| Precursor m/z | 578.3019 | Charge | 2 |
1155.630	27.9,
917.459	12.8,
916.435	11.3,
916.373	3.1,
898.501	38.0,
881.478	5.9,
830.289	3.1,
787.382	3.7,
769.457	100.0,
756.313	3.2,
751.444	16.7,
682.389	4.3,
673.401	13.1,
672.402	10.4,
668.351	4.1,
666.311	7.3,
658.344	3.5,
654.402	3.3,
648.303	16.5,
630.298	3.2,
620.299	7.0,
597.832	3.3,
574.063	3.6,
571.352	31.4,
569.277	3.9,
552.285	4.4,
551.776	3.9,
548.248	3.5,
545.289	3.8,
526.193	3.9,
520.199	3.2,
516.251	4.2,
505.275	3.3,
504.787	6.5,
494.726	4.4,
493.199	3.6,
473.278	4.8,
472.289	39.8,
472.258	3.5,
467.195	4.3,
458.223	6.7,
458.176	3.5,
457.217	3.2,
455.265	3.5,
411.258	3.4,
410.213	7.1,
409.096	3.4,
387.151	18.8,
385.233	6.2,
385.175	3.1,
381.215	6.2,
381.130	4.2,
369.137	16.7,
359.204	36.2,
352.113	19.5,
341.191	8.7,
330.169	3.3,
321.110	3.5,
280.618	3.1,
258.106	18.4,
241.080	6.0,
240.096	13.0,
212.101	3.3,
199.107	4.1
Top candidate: EQEPTVLPSR
Posterior probability: 99%
Also possible: nothing close
Chemical formula: C49H82N14O18
Monoisotopic mass: 1154.5932 Da
Precursor error: -3.4 ppm
Matched intensity: 60%
Bonds covered: 6 of 9
Neutral mass: 1154.589 Da
Stretches of unproven order: E1-Q2, P8-R10
Peak labels: 359.204 is y3, 472.289 is y4, 571.352 is y5, 672.402 is y6, 769.457 is y7, 385.233 is y7²⁺, 898.501 is y8, 258.106 is b2, 387.151 is b3, 341.191 is y3-H2O, 455.265 is y4-NH3, 751.444 is y7-H2O, 881.478 is y8-NH3, 505.275 is y9-NH3²⁺, 240.096 is b2-H2O, 241.080 is b2-NH3, 369.137 is b3-H2O, 666.311 is b6-H2O, 199.107 is int PT, 411.258 is int PTVL

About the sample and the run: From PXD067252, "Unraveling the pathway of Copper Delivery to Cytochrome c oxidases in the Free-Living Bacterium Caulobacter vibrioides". Species: Caulobacter vibrioides NA1000. The sample: strain: NA1000; material: whole cells. Proteins were cut into peptides with trypsin. Data acquired on timsTOF Pro.